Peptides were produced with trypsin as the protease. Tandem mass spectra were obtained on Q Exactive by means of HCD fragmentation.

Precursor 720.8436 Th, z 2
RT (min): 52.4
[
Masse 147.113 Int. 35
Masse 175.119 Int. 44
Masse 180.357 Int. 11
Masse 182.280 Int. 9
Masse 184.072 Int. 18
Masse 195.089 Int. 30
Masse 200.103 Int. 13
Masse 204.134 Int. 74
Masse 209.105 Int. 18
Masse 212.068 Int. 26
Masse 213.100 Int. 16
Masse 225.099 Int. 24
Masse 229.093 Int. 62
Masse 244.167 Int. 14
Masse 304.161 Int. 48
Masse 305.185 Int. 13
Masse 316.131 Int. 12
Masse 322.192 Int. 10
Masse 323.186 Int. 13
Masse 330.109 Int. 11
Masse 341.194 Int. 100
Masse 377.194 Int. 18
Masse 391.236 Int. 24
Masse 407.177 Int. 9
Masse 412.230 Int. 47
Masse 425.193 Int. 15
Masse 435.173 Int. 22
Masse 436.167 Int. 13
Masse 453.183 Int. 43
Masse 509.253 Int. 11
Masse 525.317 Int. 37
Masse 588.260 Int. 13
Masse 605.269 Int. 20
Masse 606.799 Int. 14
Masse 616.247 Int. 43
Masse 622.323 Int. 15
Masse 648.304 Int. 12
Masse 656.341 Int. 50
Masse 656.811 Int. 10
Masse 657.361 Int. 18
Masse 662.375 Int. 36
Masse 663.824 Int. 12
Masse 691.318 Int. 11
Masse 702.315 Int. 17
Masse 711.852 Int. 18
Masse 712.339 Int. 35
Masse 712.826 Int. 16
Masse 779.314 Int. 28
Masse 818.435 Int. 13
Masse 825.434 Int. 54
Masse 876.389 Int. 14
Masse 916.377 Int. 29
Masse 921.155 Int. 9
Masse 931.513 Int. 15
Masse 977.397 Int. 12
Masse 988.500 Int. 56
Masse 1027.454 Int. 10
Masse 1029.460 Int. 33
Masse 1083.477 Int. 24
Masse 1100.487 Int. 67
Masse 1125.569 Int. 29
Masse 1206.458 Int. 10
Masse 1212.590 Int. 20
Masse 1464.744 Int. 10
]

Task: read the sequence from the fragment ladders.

The neutral mass is 1439.673 Da for the 2+ precursor at m/z 720.8436.

The y ladder begins at 19.018 (water plus a proton) and is read from the C-terminus:
y1 147.113: +128.095 = K
y2 204.134: +57.021 = G
y3 341.194: +137.060 = H
y4 412.230: +71.036 = A
y5 525.317: +113.087 = L/I
y6 662.375: +137.058 = H
y7 825.434: +163.059 = Y
y8 988.500: +163.066 = Y
y9 1125.569: +137.069 = H
y10 1212.590: +87.021 = S
Step from the last y ion to MH+: 228.09 = a mass that would fit M + P, or N + N

Start at 1.007 (a proton) and follow the b series from the N-terminus:
b2 229.093: +228.086 = a mass that would fit M + P, or N + N
b3 316.131: +87.038 = S
b4 453.183: +137.052 = H
b5 616.247: +163.064 = Y
b6 779.314: +163.067 = Y
b7 916.377: +137.063 = H
b8 1029.460: +113.083 = L/I
b9 1100.487: +71.027 = A
Gap from the last b ion to MH+ - H2O: 322.18 = unidentified residues

These steps get as far as [228.086]SHYYHLAHGK, leaving the gaps open. L stands for leucine or isoleucine, which have the same mass.

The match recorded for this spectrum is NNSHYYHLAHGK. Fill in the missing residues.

- NN: calculated 228.086, observed 228.086
Peptide mass: 1439.669 Da (calculated).

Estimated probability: 99%
Fragment matches: 147.113 (y1); 195.089 (internal-HG); 204.134 (y2); 209.105 (internal-AH); 212.068 (b2-17); 225.099 (internal-SH); 229.093 (b2); 316.131 (b3); 341.194 (y3); 412.230 (y4); 425.193 (a4); 435.173 (b4-18); 453.183 (b4); 525.317 (y5); 606.799 (y10^2+); 616.247 (b5); 662.375 (y6); 663.824 (y11^2+); 712.339 (prec-17^2+); 779.314 (b6); 825.434 (y7); 916.377 (b7); 988.500 (y8); 1029.460 (b8); 1083.477 (b9-17); 1100.487 (b9); 1125.569 (y9); 1212.590 (y10)